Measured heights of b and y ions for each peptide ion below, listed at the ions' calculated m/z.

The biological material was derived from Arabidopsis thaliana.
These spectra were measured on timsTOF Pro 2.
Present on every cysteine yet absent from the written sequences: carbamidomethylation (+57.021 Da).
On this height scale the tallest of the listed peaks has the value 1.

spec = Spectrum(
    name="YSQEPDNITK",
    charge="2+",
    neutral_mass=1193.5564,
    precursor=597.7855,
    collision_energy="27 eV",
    peakList=[(248.160, 1.000, "y2"), (379.161, 0.662, "b3"), (508.204, 0.239, "b4"), (687.367, 0.803, "y6"), (816.410, 0.683, "y7"), (944.468, 0.620, "y8"), (1031.500, 0.584, "y9")]
)

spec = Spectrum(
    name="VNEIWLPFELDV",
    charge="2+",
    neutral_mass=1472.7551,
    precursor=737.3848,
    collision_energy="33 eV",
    peakList=[(343.161, 1.000, "b3"), (642.325, 0.774, "b5"), (719.361, 0.753, "y6"), (755.409, 0.118, "b6"), (832.445, 0.936, "y7"), (1128.572, 0.430, "b9")]
)

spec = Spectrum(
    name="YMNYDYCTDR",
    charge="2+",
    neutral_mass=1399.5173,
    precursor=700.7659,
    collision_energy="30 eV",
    peakList=[(409.154, 0.412, "b3"), (551.224, 0.983, "y4"), (687.244, 0.639, "b5"), (714.288, 0.622, "y5"), (829.315, 0.933, "y6"), (992.378, 1.000, "y7"), (1106.421, 0.815, "y8")]
)

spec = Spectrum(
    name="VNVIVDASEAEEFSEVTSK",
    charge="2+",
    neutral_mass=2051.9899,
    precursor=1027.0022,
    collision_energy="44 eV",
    peakList=[(313.187, 1.000, "b3"), (335.193, 0.859, "y3"), (426.271, 0.818, "b4"), (434.261, 0.719, "y4"), (525.340, 0.273, "b5"), (563.304, 0.876, "y5"), (640.366, 0.785, "b6"), (650.336, 0.430, "y6"), (711.404, 0.810, "b7"), (797.404, 0.479, "y7"), (798.436, 1.000, "b8"), (926.447, 0.645, "y8"), (1055.489, 0.521, "y9"), (1126.526, 0.512, "y10"), (1127.558, 0.364, "b11"), (1255.569, 0.884, "y11"), (1342.601, 0.620, "y12"), (1413.638, 0.785, "y13"), (1528.665, 0.579, "y14"), (1627.733, 0.579, "y15")]
)

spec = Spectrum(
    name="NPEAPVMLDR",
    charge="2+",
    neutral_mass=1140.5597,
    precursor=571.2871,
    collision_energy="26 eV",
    peakList=[(412.183, 0.459, "b4"), (534.270, 0.602, "y4"), (633.339, 0.673, "y5"), (730.392, 0.857, "y6"), (801.429, 0.561, "y7"), (930.471, 1.000, "y8")]
)

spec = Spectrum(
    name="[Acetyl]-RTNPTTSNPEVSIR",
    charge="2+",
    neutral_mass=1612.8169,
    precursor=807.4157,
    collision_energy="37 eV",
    peakList=[(414.210, 0.531, "b3"), (612.310, 0.422, "b5"), (700.399, 0.279, "y6"), (814.442, 0.503, "y7"), (901.474, 1.000, "y8"), (1103.569, 0.347, "y10"), (1140.528, 0.891, "b10"), (1326.628, 0.564, "b12")]
)

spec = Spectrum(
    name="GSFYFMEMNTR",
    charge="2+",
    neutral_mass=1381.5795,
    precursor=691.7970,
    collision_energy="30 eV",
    peakList=[(292.129, 1.000, "b3"), (455.193, 0.589, "b4"), (521.250, 0.993, "y4"), (602.261, 0.305, "b5"), (650.293, 0.457, "y5"), (733.301, 0.563, "b6"), (781.333, 0.444, "y6"), (862.344, 0.066, "b7"), (928.402, 0.649, "y7"), (1091.465, 0.305, "y8")]
)

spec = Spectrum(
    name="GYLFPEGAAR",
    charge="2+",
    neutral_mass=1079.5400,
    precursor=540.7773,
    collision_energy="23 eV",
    peakList=[(334.176, 0.566, "b3"), (374.215, 0.408, "y4"), (481.245, 0.346, "b4"), (503.257, 0.416, "y5"), (600.310, 1.000, "y6"), (747.378, 0.801, "y7"), (860.462, 0.312, "y8")]
)

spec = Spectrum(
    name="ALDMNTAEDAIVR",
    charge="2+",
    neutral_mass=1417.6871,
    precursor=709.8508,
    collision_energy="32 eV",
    peakList=[(274.187, 0.489, "y2"), (300.155, 0.910, "b3"), (387.271, 0.436, "y3"), (458.309, 0.654, "y4"), (573.336, 0.812, "y5"), (646.286, 0.978, "b6"), (702.378, 1.000, "y6"), (717.324, 0.466, "b7"), (773.415, 0.722, "y7"), (874.463, 0.865, "y8"), (988.506, 0.444, "y9"), (1119.546, 0.083, "y10"), (1234.573, 0.579, "y11")]
)

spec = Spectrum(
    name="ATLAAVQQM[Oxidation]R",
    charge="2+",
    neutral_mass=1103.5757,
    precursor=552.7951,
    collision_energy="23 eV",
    peakList=[(286.176, 0.250, "b3"), (322.154, 0.630, "y2"), (357.213, 0.453, "b4"), (428.250, 0.479, "b5"), (527.319, 0.901, "b6"), (578.271, 0.484, "y4"), (655.377, 0.250, "b7"), (677.340, 0.380, "y5"), (748.377, 0.698, "y6"), (819.414, 1.000, "y7"), (932.498, 0.266, "y8")]
)

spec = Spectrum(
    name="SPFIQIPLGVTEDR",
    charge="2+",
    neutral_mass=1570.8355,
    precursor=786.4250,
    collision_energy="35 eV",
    peakList=[(332.160, 0.834, "b3"), (445.245, 0.917, "b4"), (520.236, 0.255, "y4"), (573.303, 0.516, "b5"), (619.305, 0.599, "y5"), (676.326, 0.414, "y6"), (686.387, 0.815, "b6"), (886.463, 1.000, "y8"), (896.524, 0.510, "b8"), (999.547, 0.586, "y9"), (1127.605, 0.777, "y10"), (1240.690, 0.484, "y11"), (1397.731, 0.274, "b13")]
)